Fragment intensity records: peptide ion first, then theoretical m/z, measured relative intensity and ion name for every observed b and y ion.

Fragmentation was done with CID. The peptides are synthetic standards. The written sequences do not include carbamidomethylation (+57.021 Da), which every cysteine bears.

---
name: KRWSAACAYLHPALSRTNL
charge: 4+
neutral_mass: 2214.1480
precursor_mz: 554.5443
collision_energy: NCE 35
msms:
  1207.604: 1  # b10+
  1121.643: 1  # y10+
  1094.520: 1  # b9+
  1044.034: 1  # y18++
  1042.534: 1  # b18++
  1008.559: 2  # y9+
  965.983: 2  # y17++
  931.457: 1  # b8+
  871.500: 20  # y8+
  860.420: 3  # b7+
  829.428: 3  # y15++
  813.422: 2  # b14++
  793.909: 14  # y14++
  774.447: 16  # y7+
  758.390: 32  # y13++
  756.880: 7  # b13++
  721.362: 7  # b12++
  703.410: 24  # y6+
  700.389: 21  # b6+
  696.358: 100  # y18+++
  695.358: 27  # b18+++
  678.375: 31  # y12++
  672.835: 82  # b11++
  657.344: 18  # b17+++
  644.325: 13  # y17+++
  642.857: 21  # y11++
  629.352: 10  # b5+
  623.662: 7  # b16+++
  604.306: 10  # b10++
  590.326: 15  # y5+
  582.298: 3  # y16+++
  571.628: 4  # b15+++
  561.325: 3  # y10++
  558.315: 2  # b4+
  547.764: 3  # b9++
  542.617: 16  # b14+++
  529.608: 9  # y14+++
  505.929: 19  # y13+++
  504.922: 56  # b13+++
  503.294: 6  # y4+
  481.243: 10  # b12+++
  466.232: 11  # b8++
  448.893: 17  # b11+++
  436.253: 53  # y8++
  430.713: 7  # b7++
  428.907: 2  # y11+++
  403.206: 3  # b10+++
  365.512: 2  # b9+++
  352.208: 2  # y6++
  350.698: 6  # b6++
  347.193: 2  # y3+
  336.858: 4  # y9+++
  315.180: 3  # b5++
  311.157: 2  # b8+++
  287.478: 1  # b7+++
  285.203: 13  # b2+
  252.150: 2  # y4++
  246.145: 4  # y2+
  236.145: 2  # b3++
  234.134: 1  # b6+++
  210.455: 1  # b5+++
  186.776: 1  # b4+++
  157.766: 1  # b3+++

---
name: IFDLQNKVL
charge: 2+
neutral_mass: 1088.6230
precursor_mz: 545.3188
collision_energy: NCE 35
msms:
  976.546: 3  # y8+
  958.536: 22  # b8+
  859.467: 11  # b7+
  829.478: 100  # y7+
  731.372: 8  # b6+
  714.451: 8  # y6+
  617.329: 10  # b5+
  601.367: 9  # y5+
  489.271: 13  # b4+
  488.777: 54  # y8++
  479.771: 95  # b8++
  473.308: 9  # y4+
  430.237: 9  # b7++
  415.243: 7  # y7++
  376.187: 10  # b3+
  359.265: 9  # y3+
  301.187: 9  # y5++
  261.160: 18  # b2+
  231.170: 4  # y2+

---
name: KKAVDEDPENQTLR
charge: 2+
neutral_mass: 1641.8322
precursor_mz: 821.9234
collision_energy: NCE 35
msms:
  1468.728: 1  # b13+
  1386.650: 18  # y12+
  1355.644: 1  # b12+
  1315.612: 7  # y11+
  1254.596: 1  # b11+
  1216.544: 15  # y10+
  1126.537: 1  # b10+
  1101.517: 21  # y9+
  1012.495: 3  # b9+
  972.474: 10  # y8+
  883.452: 1  # b8+
  857.448: 100  # y7+
  786.399: 52  # b7+
  757.876: 33  # y13++
  734.868: 1  # b13++
  678.326: 1  # b12++
  671.372: 8  # b6+
  658.310: 6  # y11++
  631.352: 7  # y5+
  627.802: 1  # b11++
  551.262: 1  # y9++
  542.330: 11  # b5+
  517.309: 2  # y4+
  506.751: 1  # b9++
  442.230: 1  # b8++
  429.227: 1  # y7++
  427.303: 2  # b4+
  389.251: 1  # y3+
  328.234: 1  # b3+
  257.197: 2  # b2+

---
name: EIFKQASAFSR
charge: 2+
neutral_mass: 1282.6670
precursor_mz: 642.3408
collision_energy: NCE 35
msms:
  1154.632: 1  # y10+
  1109.563: 1  # b10+
  1041.548: 13  # y9+
  1022.531: 1  # b9+
  894.479: 20  # y8+
  875.462: 2  # b8+
  804.425: 1  # b7+
  766.384: 100  # y7+
  717.393: 3  # b6+
  646.356: 1  # b5+
  638.326: 6  # y6+
  577.819: 11  # y10++
  567.289: 27  # y5+
  521.277: 47  # y9++
  518.297: 3  # b4+
  480.257: 9  # y4+
  447.743: 16  # y8++
  409.219: 7  # y3+
  390.202: 3  # b3+
  383.696: 1  # y7++
  359.200: 1  # b6++
  284.148: 1  # y5++
  262.151: 3  # y2+
  243.134: 4  # b2+

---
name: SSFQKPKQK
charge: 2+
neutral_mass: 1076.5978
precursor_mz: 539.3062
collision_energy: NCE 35
msms:
  990.573: 1  # y8+
  931.500: 36  # b8+
  903.541: 11  # y7+
  803.441: 28  # b7+
  756.473: 21  # y6+
  675.346: 5  # b6+
  628.414: 49  # y5+
  578.293: 11  # b5+
  500.319: 100  # y4+
  495.790: 30  # y8++
  466.253: 36  # b8++
  452.274: 87  # y7++
  450.198: 25  # b4+
  403.266: 5  # y3+
  402.224: 2  # b7++
  322.140: 9  # b3+
  314.711: 1  # y5++
  275.171: 13  # y2+
  175.071: 3  # b2+

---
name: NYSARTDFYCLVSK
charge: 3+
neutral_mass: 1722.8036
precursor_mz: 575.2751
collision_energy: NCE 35
msms:
  1132.534: 1  # y9+
  1118.490: 1  # b9+
  1031.487: 1  # y8+
  955.427: 1  # b8+
  916.460: 2  # y7+
  808.358: 2  # b7+
  805.388: 7  # y13++
  789.356: 5  # b13++
  769.391: 3  # y6+
  745.840: 3  # b12++
  723.856: 100  # y12++
  693.331: 2  # b6+
  680.340: 18  # y11++
  644.821: 3  # y10++
  639.764: 3  # b10++
  606.328: 5  # y5+
  592.284: 2  # b5+
  566.771: 45  # y9++
  516.247: 4  # y8++
  478.217: 4  # b8++
  458.733: 3  # y7++
  446.297: 6  # y4+
  436.183: 2  # b4+
  404.683: 1  # b7++
  385.199: 2  # y6++
  365.146: 2  # b3+
  347.169: 5  # b6++
  333.213: 2  # y3+
  303.668: 1  # y5++
  278.114: 9  # b2+
  234.145: 3  # y2+

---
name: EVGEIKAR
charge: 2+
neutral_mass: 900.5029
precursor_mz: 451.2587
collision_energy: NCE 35
msms:
  772.468: 2  # y7+
  727.398: 1  # b7+
  673.399: 7  # y6+
  656.361: 1  # b6+
  616.378: 4  # y5+
  528.266: 1  # b5+
  487.335: 53  # y4+
  415.182: 4  # b4+
  386.737: 3  # y7++
  374.251: 100  # y3+
  337.203: 4  # y6++
  328.684: 2  # b6++
  286.140: 17  # b3+
  246.156: 1  # y2+
  244.171: 5  # y4++
  229.118: 4  # b2+
  175.119: 4  # y1+

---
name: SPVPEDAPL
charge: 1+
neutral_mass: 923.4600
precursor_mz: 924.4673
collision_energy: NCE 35
msms:
  837.435: 1  # y8+
  793.373: 4  # b8+
  740.383: 9  # y7+
  696.320: 74  # b7+
  641.314: 100  # y6+
  625.283: 12  # b6+
  544.261: 1  # y5+
  510.256: 8  # b5+
  415.219: 1  # y4+
  381.213: 1  # b4+
  300.192: 1  # y3+
  284.160: 1  # b3+

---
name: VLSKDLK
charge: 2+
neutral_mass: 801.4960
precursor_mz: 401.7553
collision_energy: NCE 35
msms:
  703.435: 2  # y6+
  656.398: 5  # b6+
  590.351: 26  # y5+
  543.314: 100  # b5+
  503.319: 9  # y4+
  428.287: 3  # b4+
  375.224: 6  # y3+
  352.221: 4  # y6++
  328.703: 1  # b6++
  300.192: 3  # b3+
  295.679: 1  # y5++
  272.160: 3  # b5++
  260.197: 90  # y2+
  252.163: 1  # y4++
  213.160: 9  # b2+
  147.113: 7  # y1+

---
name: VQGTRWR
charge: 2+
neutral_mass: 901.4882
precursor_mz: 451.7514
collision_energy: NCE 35
msms:
  803.427: 3  # y6+
  728.384: 70  # b6+
  675.369: 35  # y5+
  618.347: 59  # y4+
  542.305: 11  # b5+
  517.299: 16  # y3+
  402.217: 52  # y6++
  386.203: 64  # b4+
  361.198: 20  # y2+
  338.188: 39  # y5++
  309.677: 8  # y4++
  285.156: 8  # b3+
  228.134: 47  # b2+
  175.119: 100  # y1+

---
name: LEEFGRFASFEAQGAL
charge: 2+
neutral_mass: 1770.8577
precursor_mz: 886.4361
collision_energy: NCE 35
msms:
  1658.781: 1  # y15+
  1640.770: 1  # b15+
  1569.733: 1  # b14+
  1529.738: 2  # y14+
  1512.712: 17  # b13+
  1400.696: 5  # y13+
  1384.653: 48  # b12+
  1313.616: 58  # b11+
  1253.627: 11  # y12+
  1196.606: 3  # y11+
  1184.573: 86  # b10+
  1040.505: 7  # y10+
  1037.505: 33  # b9+
  950.473: 96  # b8+
  893.436: 2  # y9+
  879.436: 4  # b7+
  829.894: 10  # y15++
  822.399: 48  # y8+
  820.889: 100  # b15++
  785.370: 70  # b14++
  765.373: 15  # y14++
  756.859: 58  # b13++
  735.367: 25  # y7+
  732.367: 20  # b6+
  700.852: 11  # y13++
  692.830: 21  # b12++
  657.312: 13  # b11++
  627.317: 5  # y12++
  588.299: 23  # y6+
  576.266: 2  # b5+
  519.256: 3  # b9++
  519.245: 3  # b4+
  459.256: 16  # y5+
  388.219: 13  # y4+
  372.177: 5  # b3+
  260.160: 1  # y3+